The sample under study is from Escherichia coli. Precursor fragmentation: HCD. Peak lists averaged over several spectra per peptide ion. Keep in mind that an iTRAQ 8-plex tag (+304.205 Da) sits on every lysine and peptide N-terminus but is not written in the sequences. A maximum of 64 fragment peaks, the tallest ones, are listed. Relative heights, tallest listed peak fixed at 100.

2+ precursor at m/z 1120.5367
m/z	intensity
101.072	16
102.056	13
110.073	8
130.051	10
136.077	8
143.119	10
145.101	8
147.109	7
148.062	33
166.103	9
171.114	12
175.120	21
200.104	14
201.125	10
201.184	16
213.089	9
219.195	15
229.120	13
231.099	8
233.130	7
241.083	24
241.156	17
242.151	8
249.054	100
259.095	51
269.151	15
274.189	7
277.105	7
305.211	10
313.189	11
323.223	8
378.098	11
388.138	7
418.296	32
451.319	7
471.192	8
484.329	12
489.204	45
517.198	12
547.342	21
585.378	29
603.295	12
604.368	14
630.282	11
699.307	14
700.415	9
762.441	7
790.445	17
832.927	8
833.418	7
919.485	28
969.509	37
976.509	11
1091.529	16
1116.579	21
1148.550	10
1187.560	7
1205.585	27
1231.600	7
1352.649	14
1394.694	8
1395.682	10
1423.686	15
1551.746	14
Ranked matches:
  LEGWEGN(+0.98)GGFAQLAVEEE 0.99
Modifications: deamidation on N7
Formula: C92[13C]7H146N23[15N]O35
Theoretical neutral mass: 2239.0588 Da
Explained intensity: 40%
From protein: Hydrogenase 3 maturation protease (hycI, P0AEV9)
Protein positions: 139-156
Organism: Escherichia coli
Interpreted peaks:
101.072	16	imm. Q
102.056	13	imm. E
110.073	8	?
130.051	10	y1-H2O
136.077	8	?
143.119	10	?
145.101	8	?
147.109	7	?
148.062	33	y1
166.103	9	?
171.114	12	?
175.120	21	?
200.104	14	?
201.125	10	?
201.184	16	?
213.089	9	?
219.195	15	?
229.120	13	?
231.099	8	?
233.130	7	?
241.083	24	?
241.156	17	?
242.151	8	?
249.054	100	?
259.095	51	y2-H2O
269.151	15	?
274.189	7	?
277.105	7	y2
305.211	10	tag ion
313.189	11	internal AQL
323.223	8	?
378.098	11	?
388.138	7	y3-H2O
418.296	32	b1
451.319	7	?
471.192	8	?
484.329	12	?
489.204	45	?
517.198	12	?
547.342	21	b2
585.378	29	?
603.295	12	?
604.368	14	b3
630.282	11	?
699.307	14	?
700.415	9	?
762.441	7	a4
790.445	17	b4
832.927	8	?
833.418	7	?
919.485	28	b5
969.509	37	?
976.509	11	b6
1091.529	16	b7
1116.579	21	?
1148.550	10	b8
1187.560	7	b9-H2O
1205.585	27	b9
1231.600	7	?
1352.649	14	b10
1394.694	8	?
1395.682	10	a11
1423.686	15	b11
1551.746	14	b12